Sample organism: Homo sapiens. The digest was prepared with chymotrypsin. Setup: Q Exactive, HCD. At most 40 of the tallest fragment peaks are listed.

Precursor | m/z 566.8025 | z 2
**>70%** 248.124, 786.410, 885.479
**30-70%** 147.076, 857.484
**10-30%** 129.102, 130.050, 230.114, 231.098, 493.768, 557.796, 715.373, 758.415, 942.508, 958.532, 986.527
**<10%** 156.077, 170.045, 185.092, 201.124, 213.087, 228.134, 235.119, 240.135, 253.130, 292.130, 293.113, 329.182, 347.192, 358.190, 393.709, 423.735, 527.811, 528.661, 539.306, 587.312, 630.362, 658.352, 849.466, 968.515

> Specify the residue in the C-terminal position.
Q (glutamine).

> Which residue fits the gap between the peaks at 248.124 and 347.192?
The observed gap, 99.068, agrees with the residue mass of valine (V), 99.068.

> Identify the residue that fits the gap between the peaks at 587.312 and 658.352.
Subtraction gives 71.040, which matches the residue mass of alanine (A) (71.037).

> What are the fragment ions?
130.050 y1-NH3; 147.076 y1; 201.124 int. VT; 228.134 int. GAV; 230.114 y2-H2O; 231.098 y2-NH3; 248.124 y2; 329.182 y3-H2O; 347.192 y3; 358.190 b7^2+; 393.709 b8^2+; 493.768 b10^2+; 557.796 prec-H2O^2+; 587.312 b5; 630.362 a6; 658.352 b6; 715.373 b7; 758.415 a8; 786.410 b8; 857.484 a9; 885.479 b9; 958.532 a10; 968.515 b10-H2O; 986.527 b10

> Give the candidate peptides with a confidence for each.
RDLTTAGAVTQ (0.99)

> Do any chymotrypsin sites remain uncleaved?
Yes, 1; the enzyme did not cut after L3.

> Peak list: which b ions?
b5, b6, b7, b8, b9 and b10.